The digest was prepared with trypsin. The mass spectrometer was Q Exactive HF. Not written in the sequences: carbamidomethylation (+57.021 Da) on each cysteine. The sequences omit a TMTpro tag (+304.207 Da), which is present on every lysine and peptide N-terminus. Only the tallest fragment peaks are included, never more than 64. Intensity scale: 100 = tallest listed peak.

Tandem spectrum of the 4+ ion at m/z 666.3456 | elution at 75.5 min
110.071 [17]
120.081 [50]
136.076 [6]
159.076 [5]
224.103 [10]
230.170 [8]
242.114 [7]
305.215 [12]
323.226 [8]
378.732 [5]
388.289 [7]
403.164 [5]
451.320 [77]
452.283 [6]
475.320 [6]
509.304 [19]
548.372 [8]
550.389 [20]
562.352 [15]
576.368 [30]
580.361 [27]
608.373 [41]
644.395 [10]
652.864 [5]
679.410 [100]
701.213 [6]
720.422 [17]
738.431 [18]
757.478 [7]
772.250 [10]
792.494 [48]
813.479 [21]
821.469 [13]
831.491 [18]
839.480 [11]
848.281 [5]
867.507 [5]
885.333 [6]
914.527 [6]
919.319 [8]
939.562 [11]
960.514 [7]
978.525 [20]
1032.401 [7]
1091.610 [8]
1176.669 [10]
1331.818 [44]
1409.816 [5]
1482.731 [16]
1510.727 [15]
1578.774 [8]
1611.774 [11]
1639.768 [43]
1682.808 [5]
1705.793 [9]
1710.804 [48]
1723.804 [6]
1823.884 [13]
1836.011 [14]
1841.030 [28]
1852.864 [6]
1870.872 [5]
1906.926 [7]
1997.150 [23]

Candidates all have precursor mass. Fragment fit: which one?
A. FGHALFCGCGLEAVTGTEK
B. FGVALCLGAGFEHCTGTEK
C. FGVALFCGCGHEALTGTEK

C.

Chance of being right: 99%
What each peak is:
| m/z | ion |
|---|---|
| 110.071 | immonium H |
| 120.081 | immonium F |
| 159.076 | int(TG) |
| 305.215 | tag ion |
| 451.320 | y1+ |
| 452.283 | b1+ |
| 509.304 | b2+ |
| 562.352 | y2-H2O+ |
| 580.361 | y2+ |
| 608.373 | b3+ |
| 679.410 | b4+ |
| 720.422 | y4-H2O+ |
| 738.431 | y4+ |
| 792.494 | b5+ |
| 821.469 | y5-H2O+ |
| 839.480 | y5+ |
| 939.562 | b6+ |
| 1482.731 | a11+ |
| 1510.727 | b11+ |
| 1611.774 | a12+ |
| 1639.768 | b12+ |
| 1682.808 | a13+ |
| 1705.793 | y13-H2O+ |
| 1710.804 | b13+ |
| 1723.804 | y13+ |
| 1823.884 | b14+ |
| 1852.864 | y14-H2O+ |
| 1870.872 | y14+ |
| 1906.926 | b15-H2O+ |